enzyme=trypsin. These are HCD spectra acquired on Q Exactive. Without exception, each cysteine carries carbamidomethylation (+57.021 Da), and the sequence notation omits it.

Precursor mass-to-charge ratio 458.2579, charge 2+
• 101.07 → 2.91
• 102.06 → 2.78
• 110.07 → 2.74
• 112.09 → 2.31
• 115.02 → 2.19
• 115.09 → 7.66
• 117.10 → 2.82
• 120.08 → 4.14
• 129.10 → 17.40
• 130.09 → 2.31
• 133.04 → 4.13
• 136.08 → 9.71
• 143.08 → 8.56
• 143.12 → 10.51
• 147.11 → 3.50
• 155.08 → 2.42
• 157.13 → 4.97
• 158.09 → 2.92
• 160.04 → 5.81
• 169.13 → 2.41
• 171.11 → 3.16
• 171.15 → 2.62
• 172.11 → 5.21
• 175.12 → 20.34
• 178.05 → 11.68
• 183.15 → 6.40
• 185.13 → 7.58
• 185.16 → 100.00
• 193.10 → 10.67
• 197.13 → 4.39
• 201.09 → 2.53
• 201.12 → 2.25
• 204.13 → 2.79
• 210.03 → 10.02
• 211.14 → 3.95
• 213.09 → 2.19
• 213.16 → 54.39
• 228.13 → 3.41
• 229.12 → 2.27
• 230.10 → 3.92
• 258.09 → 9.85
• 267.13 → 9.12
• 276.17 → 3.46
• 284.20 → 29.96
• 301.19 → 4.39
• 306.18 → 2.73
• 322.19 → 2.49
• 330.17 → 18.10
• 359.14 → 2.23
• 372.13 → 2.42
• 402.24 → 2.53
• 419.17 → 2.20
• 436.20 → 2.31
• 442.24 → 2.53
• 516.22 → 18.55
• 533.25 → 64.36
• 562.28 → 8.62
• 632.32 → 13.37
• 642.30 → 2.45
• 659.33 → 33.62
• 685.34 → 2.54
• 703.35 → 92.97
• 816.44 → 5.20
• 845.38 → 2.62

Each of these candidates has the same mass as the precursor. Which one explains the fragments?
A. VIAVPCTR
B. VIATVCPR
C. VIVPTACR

The answer is VIAVPCTR, option A. Matched b and y ions: 10 for A, 6 for B and 4 for C.

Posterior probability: 99%
Peak annotations: y1+ at 175.12, y2+ at 276.17, y3+ at 436.20, y4+ at 533.25, y4++ at 267.13, y5+ at 632.32, y6+ at 703.35, y7+ at 816.44, b2+ at 213.16, b3+ at 284.20, y1-NH3+ at 158.09, y3-NH3+ at 419.17, y4-NH3+ at 516.22, y6-H2O+ at 685.34, a2+ at 185.16, internal-AV-CO at 143.12, internal-IA-CO at 157.13, internal-VP-CO at 169.13, internal-AV at 171.11, internal-IA at 185.13, internal-VP at 197.13, internal-PC-CO at 230.10, internal-PC at 258.09, internal-PCT at 359.14, imm(R-NH3) at 112.09, imm(C(cam)) at 133.04